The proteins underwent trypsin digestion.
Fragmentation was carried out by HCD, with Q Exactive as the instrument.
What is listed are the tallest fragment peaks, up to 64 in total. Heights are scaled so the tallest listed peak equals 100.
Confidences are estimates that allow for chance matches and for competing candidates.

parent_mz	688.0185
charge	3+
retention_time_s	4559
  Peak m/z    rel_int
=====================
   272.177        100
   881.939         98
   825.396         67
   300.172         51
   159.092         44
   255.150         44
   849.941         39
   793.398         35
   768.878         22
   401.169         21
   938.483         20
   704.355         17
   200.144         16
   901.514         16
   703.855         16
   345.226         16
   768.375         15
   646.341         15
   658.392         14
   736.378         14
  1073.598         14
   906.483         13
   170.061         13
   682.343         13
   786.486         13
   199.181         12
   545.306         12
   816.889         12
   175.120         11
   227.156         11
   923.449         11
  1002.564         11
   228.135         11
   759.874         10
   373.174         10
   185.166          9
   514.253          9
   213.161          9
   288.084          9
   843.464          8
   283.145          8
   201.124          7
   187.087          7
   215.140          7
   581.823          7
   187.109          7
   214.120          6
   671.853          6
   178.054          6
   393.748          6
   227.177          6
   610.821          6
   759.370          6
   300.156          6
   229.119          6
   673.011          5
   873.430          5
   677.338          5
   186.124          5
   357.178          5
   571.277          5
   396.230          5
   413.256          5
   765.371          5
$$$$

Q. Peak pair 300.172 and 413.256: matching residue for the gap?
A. Gap: 113.084 | Match: leucine or isoleucine (L/I) | Residue mass: 113.084

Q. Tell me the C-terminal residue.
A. Arginine [R].

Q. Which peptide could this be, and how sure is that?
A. WLLNEDAMATDKLSEGIR - 0.99

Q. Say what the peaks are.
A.
  175.120 y1+ +R
  345.226 y3+ +GI
  545.306 y10++
  610.821 y11++ +M
  646.341 y12++ +A
  703.855 y13++ +D
  768.375 y14++ +E
  825.396 y15++ +N
  881.939 y16++ +L
  938.483 y17++ +L
  300.172 b2+ +WL
  413.256 b3+ +L
  759.370 y14-H2O++
  816.889 y15-NH3++
  873.430 y16-NH3++
  272.177 a2+
  682.343 precursor-NH3+++
  199.181 internal LL-CO
  201.124 internal LS
  227.177 internal LL
  228.135 internal LN
  300.156 internal EGI
  357.178 internal LNE
  159.092 immonium W
  704.355 y13++ iso1
  759.874 y14-H2O++ iso1
  768.878 y14++ iso1

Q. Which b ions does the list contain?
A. b2 and b3.

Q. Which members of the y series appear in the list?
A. y1, y3, y10, y11, y12, y13, y14, y15, y16 and y17.

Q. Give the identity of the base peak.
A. m/z 272.177 corresponds to a2+, i.e. the first 2 residues (WL), charge 1+, minus CO.

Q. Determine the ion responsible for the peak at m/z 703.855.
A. The ion at m/z 703.855 is y13++, corresponding to the last 13 residues (DAMATDKLSEGIR), charge 2+.